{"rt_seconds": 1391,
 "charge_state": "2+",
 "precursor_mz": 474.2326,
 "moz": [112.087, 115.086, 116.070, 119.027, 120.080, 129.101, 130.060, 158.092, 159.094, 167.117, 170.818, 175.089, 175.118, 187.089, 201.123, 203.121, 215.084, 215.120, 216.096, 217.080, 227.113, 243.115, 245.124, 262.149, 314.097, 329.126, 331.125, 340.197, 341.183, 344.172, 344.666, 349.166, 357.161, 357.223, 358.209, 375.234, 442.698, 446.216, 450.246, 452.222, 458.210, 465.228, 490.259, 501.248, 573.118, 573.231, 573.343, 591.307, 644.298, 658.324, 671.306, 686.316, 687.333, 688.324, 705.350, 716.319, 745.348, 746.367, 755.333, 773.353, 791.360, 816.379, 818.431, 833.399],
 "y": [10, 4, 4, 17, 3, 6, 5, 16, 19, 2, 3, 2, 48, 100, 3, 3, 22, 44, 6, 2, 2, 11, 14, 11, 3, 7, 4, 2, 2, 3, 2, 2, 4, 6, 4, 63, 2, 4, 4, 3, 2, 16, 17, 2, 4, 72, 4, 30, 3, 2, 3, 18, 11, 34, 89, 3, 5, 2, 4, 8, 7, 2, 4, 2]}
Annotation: none made
Ranked matches: unidentified
Neutral mass: 946.451 Da

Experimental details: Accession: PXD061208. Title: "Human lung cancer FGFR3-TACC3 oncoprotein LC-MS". The sample is from Homo sapiens. Sample conditions: strain: A549; material: cell lysate immunoprecipitate; genotype: FGFR3 overexpression; extract: anti-FLAG immunoprecipitation. Proteins were digested with trypsin. Run on Orbitrap Exploris 480, fragmented with HCD.